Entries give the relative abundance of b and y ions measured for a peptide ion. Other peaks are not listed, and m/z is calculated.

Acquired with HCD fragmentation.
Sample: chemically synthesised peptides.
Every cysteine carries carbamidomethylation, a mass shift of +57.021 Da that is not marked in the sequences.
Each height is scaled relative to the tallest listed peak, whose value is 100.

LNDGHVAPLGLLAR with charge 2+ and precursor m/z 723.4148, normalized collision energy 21
175.119 11 y1
343.161 5 b3
359.240 8 y3
523.827 12 y10++
537.242 43 b5
609.851 31 y12++
636.310 84 b6
666.873 17 y13++
707.347 54 b7
739.482 66 y7
810.520 100 y8
909.588 47 y9
917.484 6 b9
1271.711 6 b13

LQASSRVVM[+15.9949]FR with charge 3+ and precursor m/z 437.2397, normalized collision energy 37
175.119 100 y1
242.150 39 b2
313.187 3 b3
322.187 41 y2
412.234 3 y6++
455.750 9 y7++
469.223 13 y3
494.766 12 b9++
499.266 28 y8++
534.785 69 y9++
568.291 19 y4
568.300 19 b10++
598.814 30 y10++
667.360 18 y5
988.524 4 b9

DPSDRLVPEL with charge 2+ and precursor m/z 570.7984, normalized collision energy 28
132.102 13 y1
213.087 3 b2
261.145 3 y2
300.119 1 b3
342.669 2 b6++
358.197 93 y3
392.203 6 b7++
440.730 8 b8++
457.266 2 y4
505.251 5 b9++
513.285 2 y9++
684.331 9 b6
726.451 1 y6
783.400 100 b7
841.478 2 y7
928.510 7 y8
1009.495 13 b9

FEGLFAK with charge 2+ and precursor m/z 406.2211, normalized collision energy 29
147.113 23 y1
218.150 43 y2
277.118 22 b2
334.140 8 b3
365.218 37 y3
447.224 4 b4
478.302 6 y4
535.324 100 y5
664.366 52 y6

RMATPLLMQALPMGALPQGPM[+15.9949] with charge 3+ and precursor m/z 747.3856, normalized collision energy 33
166.053 42 y1
263.106 100 y2
320.127 46 y3
392.231 12 b7++
521.780 19 b9++
545.239 82 y5
557.299 48 b10++
658.323 13 y6
670.370 29 b6
783.455 55 b7
914.495 23 b8
1014.475 27 y10
1113.591 25 b10
1226.675 28 b11

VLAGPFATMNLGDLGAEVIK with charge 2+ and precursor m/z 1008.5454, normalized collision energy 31
147.113 22 y1
213.160 60 b2
260.197 41 y2
284.197 11 b3
341.218 12 b4
359.265 24 y3
488.308 22 y4
559.345 13 y5
585.340 13 b6
616.366 44 y6
656.377 11 b7
729.451 60 y7
838.440 34 y16++
844.477 16 y8
866.951 7 y17++
888.465 4 b9
901.499 100 y9
1014.583 48 y10
1115.592 7 b11
1128.626 73 y11
1259.666 63 y12
1287.640 7 b13
1360.714 99 y13
1431.751 49 y14
1528.783 3 b16
1578.820 13 y15
1675.872 15 y16
1732.894 10 y17
1803.931 11 y18

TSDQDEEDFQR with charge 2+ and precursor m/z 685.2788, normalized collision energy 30
175.119 24 y1
189.087 38 b2
303.178 18 y2
304.114 14 b3
432.173 9 b4
450.246 31 y3
533.725 10 y8++
547.199 9 b5
565.273 34 y4
694.315 53 y5
823.358 63 y6
938.385 100 y7
1066.444 24 y8
1181.471 45 y9
1268.503 10 y10

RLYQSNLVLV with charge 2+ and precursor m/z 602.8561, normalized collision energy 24
118.086 2 y1
231.170 48 y2
270.192 1 b2
330.239 2 y3
381.698 6 b6++
433.256 1 b3
438.240 40 b7++
443.323 1 y4
487.775 35 b8++
544.317 12 b9++
561.314 3 b4
648.346 1 b5
762.389 15 b6
875.473 45 b7
935.520 1 y8
974.542 100 b8
1087.626 9 b9

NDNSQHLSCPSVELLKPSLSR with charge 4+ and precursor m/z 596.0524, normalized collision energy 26
230.077 24 b2
280.164 5 y5++
344.120 3 b3
344.211 3 y6++
442.598 23 y12+++
448.696 3 b8++
457.295 6 y8++
495.941 5 y13+++
521.816 11 y9++
559.320 43 y5
571.351 7 y10++
608.333 9 y16+++
614.867 11 y11++
651.019 3 y17+++
663.393 100 y12++
680.030 34 y18+++
687.415 13 y6
718.044 67 y19+++
734.810 3 b13++
743.408 21 y13++
756.386 37 y20+++
786.924 25 y14++
800.499 9 y7
843.466 11 y15++
911.996 5 y16++
913.583 4 y8
1042.625 5 y9
1056.416 3 b9

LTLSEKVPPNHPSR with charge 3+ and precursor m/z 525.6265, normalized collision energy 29
175.119 27 y1
215.139 35 b2
354.183 6 y6++
359.204 33 y3
402.709 53 y7++
452.243 6 y8++
496.263 7 y4
580.812 8 y10++
610.306 4 y5
624.328 25 y11++
680.870 40 y12++
707.358 26 y6
731.394 16 y13++
771.461 8 b7
804.411 100 y7
903.480 7 y8

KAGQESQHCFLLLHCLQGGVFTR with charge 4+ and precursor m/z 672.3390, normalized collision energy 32
175.119 31 y1
200.139 12 b2
433.709 19 b8++
513.725 27 b9++
519.263 11 y9++
550.612 9 b14+++
587.259 13 b10++
587.793 41 y10++
603.956 14 b15+++
636.346 83 y6
641.650 10 b16+++
643.801 28 b11++
653.334 11 y16+++
700.343 46 b12++
729.353 31 b7
756.885 40 b13++
757.419 34 y13++
764.405 100 y7
825.414 19 b14++
829.739 40 y21+++
830.953 28 y14++
853.418 35 y22+++
866.411 20 b8
877.489 54 y8
910.969 28 y15++
979.498 18 y16++
1037.520 66 y9
1174.579 24 y10

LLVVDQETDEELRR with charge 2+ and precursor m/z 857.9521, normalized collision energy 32
175.119 32 y1
227.175 68 b2
326.244 29 b3
425.312 3 b4
444.304 9 y3
459.736 5 y7++
524.257 2 y8++
540.339 6 b5
573.347 6 y4
588.286 100 y9++
645.800 13 y10++
695.334 14 y11++
702.389 38 y5
744.868 25 y12++
797.440 1 b7
801.410 7 y13++
817.416 2 y6
918.464 8 y7
1013.515 6 b9
1047.506 3 y8
1175.565 5 y9
1290.592 9 y10
1389.661 6 y11
1540.785 6 b13

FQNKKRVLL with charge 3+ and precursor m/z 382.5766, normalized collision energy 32
132.102 58 y1
245.186 15 y2
276.134 20 b2
378.776 12 y6++
401.738 17 b6++
435.798 43 y7++
451.272 14 b7++
499.827 22 y8++
500.355 62 y4
507.814 11 b8++
628.450 100 y5
756.545 42 y6
870.588 11 y7